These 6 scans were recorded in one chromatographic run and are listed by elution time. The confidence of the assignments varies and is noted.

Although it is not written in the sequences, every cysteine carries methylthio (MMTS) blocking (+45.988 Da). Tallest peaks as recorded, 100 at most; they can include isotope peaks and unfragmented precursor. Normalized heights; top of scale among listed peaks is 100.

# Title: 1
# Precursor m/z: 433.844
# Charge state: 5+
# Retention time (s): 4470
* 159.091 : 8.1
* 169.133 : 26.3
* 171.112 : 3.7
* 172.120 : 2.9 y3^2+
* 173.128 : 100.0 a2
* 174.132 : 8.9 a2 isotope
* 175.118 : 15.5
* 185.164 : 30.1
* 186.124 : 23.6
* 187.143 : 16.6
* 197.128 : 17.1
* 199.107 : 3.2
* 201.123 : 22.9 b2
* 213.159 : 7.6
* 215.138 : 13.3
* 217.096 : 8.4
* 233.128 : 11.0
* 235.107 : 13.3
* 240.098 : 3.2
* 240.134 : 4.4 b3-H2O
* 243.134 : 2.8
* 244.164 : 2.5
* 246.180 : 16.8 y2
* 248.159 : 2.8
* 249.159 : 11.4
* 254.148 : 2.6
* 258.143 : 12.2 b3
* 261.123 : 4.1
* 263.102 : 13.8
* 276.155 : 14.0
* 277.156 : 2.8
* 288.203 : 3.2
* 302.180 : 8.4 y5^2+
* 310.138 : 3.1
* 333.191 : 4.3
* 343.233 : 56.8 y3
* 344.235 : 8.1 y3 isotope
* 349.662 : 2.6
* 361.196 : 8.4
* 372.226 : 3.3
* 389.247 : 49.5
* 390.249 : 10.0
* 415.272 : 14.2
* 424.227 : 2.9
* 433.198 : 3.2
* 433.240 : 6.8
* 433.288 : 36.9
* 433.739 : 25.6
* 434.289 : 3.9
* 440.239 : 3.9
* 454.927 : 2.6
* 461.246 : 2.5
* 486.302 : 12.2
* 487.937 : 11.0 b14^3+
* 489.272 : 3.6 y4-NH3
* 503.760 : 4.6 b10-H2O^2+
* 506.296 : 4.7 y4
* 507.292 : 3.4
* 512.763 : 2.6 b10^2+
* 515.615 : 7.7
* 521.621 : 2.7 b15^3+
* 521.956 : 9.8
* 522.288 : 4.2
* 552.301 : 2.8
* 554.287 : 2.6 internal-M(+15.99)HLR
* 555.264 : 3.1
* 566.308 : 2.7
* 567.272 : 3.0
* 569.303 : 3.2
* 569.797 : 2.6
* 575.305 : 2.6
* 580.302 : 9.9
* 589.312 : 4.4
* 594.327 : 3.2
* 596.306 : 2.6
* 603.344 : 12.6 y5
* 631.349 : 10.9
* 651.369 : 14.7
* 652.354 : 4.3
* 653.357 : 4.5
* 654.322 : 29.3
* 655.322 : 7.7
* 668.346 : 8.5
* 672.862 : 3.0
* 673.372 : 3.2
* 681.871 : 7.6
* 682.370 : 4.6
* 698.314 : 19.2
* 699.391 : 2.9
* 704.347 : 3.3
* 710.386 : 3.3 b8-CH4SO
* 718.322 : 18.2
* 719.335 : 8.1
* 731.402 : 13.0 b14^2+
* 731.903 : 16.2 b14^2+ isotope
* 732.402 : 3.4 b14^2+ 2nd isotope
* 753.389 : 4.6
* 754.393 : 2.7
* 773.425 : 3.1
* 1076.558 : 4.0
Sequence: SLGKPGSM(+15.99)HLRPIATPYPVK
P(correct): 90%
Modified residues: oxidation on M8
Bond coverage: 8 of 19
Protein match: Acetyl-CoA carboxylase (ACC1, Q00955)
Order taken from the database: S1-L2, K4-L10, R11-A14, V19-K20

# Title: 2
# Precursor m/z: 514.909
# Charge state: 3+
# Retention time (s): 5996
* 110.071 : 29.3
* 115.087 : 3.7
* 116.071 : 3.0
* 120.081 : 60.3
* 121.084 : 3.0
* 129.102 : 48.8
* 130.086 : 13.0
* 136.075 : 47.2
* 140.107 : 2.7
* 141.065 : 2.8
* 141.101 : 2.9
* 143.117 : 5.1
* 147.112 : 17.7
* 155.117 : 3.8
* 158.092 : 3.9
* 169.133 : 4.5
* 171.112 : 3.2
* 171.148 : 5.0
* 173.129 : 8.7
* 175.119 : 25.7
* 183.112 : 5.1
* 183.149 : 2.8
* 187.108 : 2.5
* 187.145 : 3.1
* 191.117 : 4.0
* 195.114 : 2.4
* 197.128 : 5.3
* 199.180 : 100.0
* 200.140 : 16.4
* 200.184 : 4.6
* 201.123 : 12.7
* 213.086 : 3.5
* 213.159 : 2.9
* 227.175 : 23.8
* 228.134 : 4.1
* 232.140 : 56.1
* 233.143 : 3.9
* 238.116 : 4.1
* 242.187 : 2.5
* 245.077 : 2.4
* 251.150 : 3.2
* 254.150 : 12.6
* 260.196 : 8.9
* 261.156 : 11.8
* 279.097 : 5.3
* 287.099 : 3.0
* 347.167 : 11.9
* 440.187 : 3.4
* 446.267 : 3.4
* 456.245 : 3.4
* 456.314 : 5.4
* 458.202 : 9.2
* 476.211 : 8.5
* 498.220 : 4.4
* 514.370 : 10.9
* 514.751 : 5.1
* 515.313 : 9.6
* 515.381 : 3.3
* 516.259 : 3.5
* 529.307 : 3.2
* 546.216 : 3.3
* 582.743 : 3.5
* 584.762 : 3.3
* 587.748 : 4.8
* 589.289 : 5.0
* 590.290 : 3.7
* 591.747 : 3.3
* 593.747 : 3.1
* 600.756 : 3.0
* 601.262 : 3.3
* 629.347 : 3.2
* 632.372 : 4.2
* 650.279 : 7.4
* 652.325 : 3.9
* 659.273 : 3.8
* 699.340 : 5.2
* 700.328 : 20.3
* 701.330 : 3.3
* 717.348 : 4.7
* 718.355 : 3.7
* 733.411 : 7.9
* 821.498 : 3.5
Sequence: no reliable match

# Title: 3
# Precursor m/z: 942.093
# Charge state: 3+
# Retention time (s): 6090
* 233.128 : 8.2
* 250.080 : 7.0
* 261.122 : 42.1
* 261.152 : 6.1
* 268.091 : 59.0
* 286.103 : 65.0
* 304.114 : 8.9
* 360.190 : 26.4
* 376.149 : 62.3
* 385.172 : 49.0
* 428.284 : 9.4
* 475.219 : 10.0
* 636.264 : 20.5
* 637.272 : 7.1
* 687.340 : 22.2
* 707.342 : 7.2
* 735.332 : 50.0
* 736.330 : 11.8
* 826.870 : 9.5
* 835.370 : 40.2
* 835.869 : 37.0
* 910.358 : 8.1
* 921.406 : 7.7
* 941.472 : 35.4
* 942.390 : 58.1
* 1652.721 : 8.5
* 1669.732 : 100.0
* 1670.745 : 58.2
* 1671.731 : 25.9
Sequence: unidentified

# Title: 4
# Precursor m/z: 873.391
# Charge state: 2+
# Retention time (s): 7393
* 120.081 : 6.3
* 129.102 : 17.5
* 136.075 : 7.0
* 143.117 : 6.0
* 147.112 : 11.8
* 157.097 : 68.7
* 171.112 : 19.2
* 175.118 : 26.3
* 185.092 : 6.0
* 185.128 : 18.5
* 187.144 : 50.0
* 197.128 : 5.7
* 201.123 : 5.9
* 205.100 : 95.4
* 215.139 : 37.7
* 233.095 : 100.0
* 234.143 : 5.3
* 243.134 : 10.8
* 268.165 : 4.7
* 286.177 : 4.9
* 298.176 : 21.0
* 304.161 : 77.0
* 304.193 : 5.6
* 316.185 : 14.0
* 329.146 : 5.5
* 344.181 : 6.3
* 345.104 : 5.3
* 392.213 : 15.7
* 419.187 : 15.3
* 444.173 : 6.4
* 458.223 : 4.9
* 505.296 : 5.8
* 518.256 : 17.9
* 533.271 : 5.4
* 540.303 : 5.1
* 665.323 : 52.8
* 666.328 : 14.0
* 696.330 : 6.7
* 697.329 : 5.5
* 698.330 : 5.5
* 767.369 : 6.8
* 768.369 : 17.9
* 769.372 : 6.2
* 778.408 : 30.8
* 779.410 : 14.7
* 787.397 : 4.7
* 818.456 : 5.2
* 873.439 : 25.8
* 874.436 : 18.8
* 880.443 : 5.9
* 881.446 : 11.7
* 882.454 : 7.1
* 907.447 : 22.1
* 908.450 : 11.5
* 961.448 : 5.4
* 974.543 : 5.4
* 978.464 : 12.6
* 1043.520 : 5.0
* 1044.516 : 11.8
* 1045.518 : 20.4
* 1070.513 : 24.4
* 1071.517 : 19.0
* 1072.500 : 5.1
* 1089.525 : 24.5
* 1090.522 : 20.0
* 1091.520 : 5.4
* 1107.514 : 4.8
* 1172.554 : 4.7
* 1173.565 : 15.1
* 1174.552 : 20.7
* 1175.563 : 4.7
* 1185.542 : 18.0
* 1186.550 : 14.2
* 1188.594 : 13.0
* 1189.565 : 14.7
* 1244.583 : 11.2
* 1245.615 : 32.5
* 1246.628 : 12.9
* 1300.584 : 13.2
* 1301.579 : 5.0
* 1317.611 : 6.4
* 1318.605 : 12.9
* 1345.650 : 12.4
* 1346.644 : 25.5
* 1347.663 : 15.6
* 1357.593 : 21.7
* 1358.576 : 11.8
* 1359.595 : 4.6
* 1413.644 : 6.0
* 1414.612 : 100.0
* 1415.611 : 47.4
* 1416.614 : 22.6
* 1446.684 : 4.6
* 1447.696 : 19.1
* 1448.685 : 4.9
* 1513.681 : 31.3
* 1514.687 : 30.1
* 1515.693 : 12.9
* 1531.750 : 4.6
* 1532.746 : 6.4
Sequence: not identified

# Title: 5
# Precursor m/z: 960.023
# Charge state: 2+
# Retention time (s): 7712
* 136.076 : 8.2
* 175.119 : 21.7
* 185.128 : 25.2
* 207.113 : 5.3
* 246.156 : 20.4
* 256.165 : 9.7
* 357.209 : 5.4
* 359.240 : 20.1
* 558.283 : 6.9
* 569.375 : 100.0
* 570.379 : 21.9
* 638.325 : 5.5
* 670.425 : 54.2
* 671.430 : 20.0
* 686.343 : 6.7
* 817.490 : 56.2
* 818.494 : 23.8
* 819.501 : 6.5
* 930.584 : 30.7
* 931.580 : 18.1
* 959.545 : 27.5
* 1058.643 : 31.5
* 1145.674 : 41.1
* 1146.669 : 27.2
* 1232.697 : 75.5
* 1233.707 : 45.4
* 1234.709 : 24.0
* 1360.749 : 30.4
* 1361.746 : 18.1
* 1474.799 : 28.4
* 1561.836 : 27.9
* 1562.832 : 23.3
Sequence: no confident match

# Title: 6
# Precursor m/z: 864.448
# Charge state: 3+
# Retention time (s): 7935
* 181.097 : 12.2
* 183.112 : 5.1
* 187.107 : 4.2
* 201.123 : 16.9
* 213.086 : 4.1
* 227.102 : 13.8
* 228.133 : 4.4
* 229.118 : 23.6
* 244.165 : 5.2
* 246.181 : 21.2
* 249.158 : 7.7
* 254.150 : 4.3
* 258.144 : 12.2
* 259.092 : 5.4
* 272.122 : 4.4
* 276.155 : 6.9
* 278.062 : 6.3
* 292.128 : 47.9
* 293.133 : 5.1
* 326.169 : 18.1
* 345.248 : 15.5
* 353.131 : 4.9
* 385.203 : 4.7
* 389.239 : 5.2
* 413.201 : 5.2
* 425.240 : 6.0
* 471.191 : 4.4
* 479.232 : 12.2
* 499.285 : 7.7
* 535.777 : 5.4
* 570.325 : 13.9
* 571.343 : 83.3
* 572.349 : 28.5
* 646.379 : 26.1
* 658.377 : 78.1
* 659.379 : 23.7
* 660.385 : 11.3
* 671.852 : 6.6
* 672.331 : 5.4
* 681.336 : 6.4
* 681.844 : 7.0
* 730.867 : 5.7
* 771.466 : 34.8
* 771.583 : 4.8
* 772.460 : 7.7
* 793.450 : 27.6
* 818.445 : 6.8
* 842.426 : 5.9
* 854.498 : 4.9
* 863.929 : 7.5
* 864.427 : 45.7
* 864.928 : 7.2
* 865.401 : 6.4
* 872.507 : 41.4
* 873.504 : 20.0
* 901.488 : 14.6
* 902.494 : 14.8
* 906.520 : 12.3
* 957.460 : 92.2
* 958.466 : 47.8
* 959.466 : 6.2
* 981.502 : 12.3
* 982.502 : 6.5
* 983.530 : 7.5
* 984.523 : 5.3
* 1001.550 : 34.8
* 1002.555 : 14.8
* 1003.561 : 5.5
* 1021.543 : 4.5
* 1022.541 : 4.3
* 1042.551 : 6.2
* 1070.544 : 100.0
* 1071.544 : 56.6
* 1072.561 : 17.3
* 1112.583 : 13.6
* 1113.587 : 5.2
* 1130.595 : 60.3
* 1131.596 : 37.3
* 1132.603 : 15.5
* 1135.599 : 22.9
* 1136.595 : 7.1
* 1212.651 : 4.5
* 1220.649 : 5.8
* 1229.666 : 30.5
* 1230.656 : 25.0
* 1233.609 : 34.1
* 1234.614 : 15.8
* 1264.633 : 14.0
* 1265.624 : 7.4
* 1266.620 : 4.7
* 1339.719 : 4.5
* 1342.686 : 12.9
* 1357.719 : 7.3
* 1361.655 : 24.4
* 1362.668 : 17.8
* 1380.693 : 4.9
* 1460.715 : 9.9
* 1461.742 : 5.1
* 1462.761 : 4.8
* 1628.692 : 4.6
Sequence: no confident match

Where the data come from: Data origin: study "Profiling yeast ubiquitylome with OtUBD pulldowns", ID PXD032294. Species of origin: Saccharomyces cerevisiae. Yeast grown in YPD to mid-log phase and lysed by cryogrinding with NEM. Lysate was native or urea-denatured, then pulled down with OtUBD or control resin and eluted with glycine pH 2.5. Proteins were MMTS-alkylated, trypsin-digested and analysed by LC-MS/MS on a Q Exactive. Recorded for this sample: material: whole cell lysate, affinity pulldown eluate; medium: YPD; time: mid-exponential phase. The protein sample was treated with trypsin for digestion. Spectrometer: Q Exactive.